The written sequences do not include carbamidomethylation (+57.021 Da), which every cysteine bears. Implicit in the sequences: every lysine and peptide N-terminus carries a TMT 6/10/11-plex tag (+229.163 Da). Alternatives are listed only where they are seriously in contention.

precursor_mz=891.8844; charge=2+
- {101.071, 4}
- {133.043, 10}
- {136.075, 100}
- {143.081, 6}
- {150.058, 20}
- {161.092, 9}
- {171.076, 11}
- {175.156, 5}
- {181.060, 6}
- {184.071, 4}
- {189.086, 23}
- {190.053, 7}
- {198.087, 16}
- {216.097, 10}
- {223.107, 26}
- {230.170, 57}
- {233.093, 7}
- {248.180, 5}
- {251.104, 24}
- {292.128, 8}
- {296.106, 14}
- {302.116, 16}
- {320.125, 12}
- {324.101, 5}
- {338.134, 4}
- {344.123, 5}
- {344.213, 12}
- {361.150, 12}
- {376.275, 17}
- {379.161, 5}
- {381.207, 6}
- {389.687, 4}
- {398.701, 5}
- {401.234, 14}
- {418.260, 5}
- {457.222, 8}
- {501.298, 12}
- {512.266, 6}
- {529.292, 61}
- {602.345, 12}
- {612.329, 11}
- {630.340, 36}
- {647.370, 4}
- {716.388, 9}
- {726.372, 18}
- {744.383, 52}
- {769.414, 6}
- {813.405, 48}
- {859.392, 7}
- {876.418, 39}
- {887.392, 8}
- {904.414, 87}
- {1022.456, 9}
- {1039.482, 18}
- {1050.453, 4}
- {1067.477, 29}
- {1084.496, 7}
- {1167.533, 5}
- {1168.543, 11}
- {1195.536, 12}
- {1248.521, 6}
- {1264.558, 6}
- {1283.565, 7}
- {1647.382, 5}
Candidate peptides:
* NGQTNCYQSYSTM, secure, 99%
Mass error: -0.5 ppm | Intensity explained: 77% | Bonds covered: 11 of 12 | Species: Bos taurus | Precursor neutral mass: 1781.754 Da | Specificity: one end was not made by the enzyme | Residues the ladder does not order: S9-Y10
Explained peaks:
136.075 imm Y
904.414 b6
529.292 b3
230.170 intact tag
744.383 b5
876.418 a6
630.340 b4
1067.477 b7
251.104 y2
189.086 int ST
150.058 y1
1039.482 a7
726.372 b5-H2O
198.087 int TN-H2O
401.234 b2
296.106 int CY-CO
1195.536 b8
320.125 y3-H2O
361.150 int YQS-H2O
501.298 a3
602.345 a4
344.213 b1
612.329 b4-H2O
171.076 int ST-H2O
133.043 imm C(cam)
216.097 int TN
716.388 a5
161.092 int ST-CO
887.392 b6-NH3
292.128 int YQ
233.093 y2-H2O
1264.558 b9-H2O
512.266 b3-NH3
324.101 int CY
379.161 int YQS
1167.533 a8
1050.453 b7-NH3
101.071 imm Q
338.134 y3

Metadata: The biological source of the sample is Mus musculus. Experimental condition: strain: C57BL/6J; genotype: wild type. Proteins were subjected to digestion with trypsin. Source instrument: Orbitrap Fusion Lumos.